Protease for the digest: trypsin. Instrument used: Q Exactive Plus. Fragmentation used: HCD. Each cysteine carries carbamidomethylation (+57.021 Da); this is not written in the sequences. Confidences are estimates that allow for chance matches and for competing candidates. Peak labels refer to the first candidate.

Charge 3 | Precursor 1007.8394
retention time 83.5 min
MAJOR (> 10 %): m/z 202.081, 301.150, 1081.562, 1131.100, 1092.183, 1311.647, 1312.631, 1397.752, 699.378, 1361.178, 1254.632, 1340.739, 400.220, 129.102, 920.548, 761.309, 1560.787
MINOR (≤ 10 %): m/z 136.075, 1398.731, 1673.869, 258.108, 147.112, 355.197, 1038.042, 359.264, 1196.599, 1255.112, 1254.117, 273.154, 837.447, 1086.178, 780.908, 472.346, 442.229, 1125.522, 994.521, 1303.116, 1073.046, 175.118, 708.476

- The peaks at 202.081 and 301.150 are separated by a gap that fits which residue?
  For a gap of 99.069, the match is valine (V), with residue mass 99.068.

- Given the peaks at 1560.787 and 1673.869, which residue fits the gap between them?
  The observed gap, 113.082, agrees with the residue mass of leucine or isoleucine (L/I), 113.084.

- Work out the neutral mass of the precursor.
  The m/z less the proton mass (1.00728), all multiplied by 3, is 3020.496 Da.

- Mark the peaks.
  b2 (202.081) | b3 (301.150) | y20++ (1081.562) | y21++ (1131.100) | y24++ (1311.647) | y13 (1397.752) | y13++ (699.378) | y25++ (1361.178) | y12 (1340.739) | b4 (400.220) | y1-H2O (129.102) | y8 (920.548) | b7 (761.309) | y14 (1560.787) | imm(Y) (136.075) | y15 (1673.869) | y1 (147.112) | y19++ (1038.042) | y3 (359.264) | y22++ (1196.599) | y23++ (1254.117) | a3 (273.154) | y15++ (837.447) | y14++ (780.908) | y4 (472.346) | y18++ (994.521) | y24-NH3++ (1303.116) | y20-NH3++ (1073.046) | y6 (708.476)

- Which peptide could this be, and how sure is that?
  SNVVDDMVSSNSILYGPGEHPDHVIVIK
Confidence in the match: very high, 99%

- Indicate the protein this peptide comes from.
  inositol-3-phosphate synthase (Mp_4g22450, A0AAF6BCM7), residues 475 to 502; it is shared, with other genes numbering 1.

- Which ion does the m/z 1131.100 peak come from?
  The signal at m/z 1131.100 corresponds to y21++, namely the last 21 residues (VSSNSILYGPGEHPDHVIVIK), charge 2+.

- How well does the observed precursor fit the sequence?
  The calculated m/z comes out at 1007.8377, for an error of +1.7 ppm.

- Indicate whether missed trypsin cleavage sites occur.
  There are none.